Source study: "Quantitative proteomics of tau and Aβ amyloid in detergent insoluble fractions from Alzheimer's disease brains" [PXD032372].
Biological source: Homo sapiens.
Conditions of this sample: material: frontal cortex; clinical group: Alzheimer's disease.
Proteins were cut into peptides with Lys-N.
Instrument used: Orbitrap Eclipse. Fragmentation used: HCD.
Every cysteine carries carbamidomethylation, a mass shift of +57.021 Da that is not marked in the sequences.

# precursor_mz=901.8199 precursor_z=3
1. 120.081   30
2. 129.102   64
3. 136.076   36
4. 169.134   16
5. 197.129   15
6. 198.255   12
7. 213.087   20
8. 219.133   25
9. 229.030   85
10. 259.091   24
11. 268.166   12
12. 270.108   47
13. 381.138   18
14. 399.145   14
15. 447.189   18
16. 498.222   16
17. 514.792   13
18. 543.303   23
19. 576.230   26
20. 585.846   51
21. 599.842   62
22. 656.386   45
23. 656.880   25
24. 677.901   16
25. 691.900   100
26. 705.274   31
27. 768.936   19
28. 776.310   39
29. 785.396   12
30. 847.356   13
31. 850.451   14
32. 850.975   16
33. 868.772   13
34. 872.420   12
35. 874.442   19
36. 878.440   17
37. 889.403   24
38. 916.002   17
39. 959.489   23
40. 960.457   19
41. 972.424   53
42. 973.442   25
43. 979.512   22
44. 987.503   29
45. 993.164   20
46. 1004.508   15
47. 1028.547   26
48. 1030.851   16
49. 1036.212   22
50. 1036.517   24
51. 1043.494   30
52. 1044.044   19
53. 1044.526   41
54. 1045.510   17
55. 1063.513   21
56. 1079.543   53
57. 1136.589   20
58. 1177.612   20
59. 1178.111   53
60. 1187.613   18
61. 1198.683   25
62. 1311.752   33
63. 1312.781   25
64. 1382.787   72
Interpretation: KIISREVSDGIIAPGYEEEALTILS (probable)
Modified residues: none
Molecular formula: C120H199N29O41
Calculated monoisotopic mass: 2702.4378 Da
Precursor mass error: +0.0 ppm
Backbone bonds with an ion: 11 of 24
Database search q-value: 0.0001
Protein: Bifunctional purine biosynthesis protein ATIC (ATIC, P31939)
Organism: Homo sapiens
Precursor neutral mass: 2702.438 Da
Fragment annotation:
  691.90 b13(2+)
  1382.79 b13
  599.84 b11(2+)
  1079.54 b20(2+)
  1178.11 b22-17(2+)
  656.39 b12(2+)
  136.08 immonium Y
  1311.75 b12
  705.27 int PGYEEE
  576.23 int PGYEE
  219.13 y2
  1198.68 b11
  543.30 b10(2+)
  979.51 b18(2+)
  1177.61 b22-18(2+)
  1044.04 b19(2+)
  768.94 b15(2+)
  447.19 int PGYE
  169.13 b3-18(2+)
  1004.51 y9
  514.79 b9(2+)